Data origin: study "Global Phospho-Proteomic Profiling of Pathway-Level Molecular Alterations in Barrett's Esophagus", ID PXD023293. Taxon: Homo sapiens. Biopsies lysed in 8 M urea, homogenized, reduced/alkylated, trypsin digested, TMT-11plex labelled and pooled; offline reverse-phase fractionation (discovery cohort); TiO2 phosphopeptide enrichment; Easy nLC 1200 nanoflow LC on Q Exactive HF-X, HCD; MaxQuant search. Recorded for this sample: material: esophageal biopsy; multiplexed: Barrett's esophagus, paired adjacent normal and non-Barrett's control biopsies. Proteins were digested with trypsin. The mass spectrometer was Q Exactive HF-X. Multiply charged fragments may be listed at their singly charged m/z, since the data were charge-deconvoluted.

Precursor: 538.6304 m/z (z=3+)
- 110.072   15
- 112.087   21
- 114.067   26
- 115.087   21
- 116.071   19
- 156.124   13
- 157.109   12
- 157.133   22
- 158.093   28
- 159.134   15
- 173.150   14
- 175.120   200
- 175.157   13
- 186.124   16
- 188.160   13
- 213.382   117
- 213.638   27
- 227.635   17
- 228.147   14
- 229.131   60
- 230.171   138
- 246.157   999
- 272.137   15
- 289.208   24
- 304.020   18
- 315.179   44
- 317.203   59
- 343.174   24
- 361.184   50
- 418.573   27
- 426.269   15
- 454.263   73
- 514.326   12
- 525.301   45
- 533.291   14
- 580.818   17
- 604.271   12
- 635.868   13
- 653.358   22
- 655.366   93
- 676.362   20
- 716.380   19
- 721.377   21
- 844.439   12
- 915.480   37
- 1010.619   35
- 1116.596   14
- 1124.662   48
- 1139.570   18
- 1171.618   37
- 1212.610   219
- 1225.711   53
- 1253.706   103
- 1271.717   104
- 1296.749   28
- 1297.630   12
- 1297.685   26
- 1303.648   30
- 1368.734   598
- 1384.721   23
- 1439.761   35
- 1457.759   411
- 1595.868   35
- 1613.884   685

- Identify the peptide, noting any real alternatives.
  (+229.16)-SHAQK(+229.16)NEN(+0.98)AR, 99%

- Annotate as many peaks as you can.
  y2 246.157, p 1613.884, b8 1368.734, y1 175.120, cleaved tag 230.171, b7 1253.706, b2 454.263, y2-NH3 229.131, b1 317.203, a7 1225.711, y3 361.184, b6 1124.662, b3 525.301, b5 1010.619, b9 1439.761, y1-NH3 158.093, y9 1297.685, a1 289.208, y3-H2O 343.174, b4 653.358, imm(R-NH3) 112.087, b8-NH3++ 676.362, int K(+229.16)NEN(+0.98) 716.380, b2++ 227.635, y8++ 580.818, a2 426.269, imm(H) 110.072, y2-H2O 228.147, y5 604.271, y1-H2O 157.109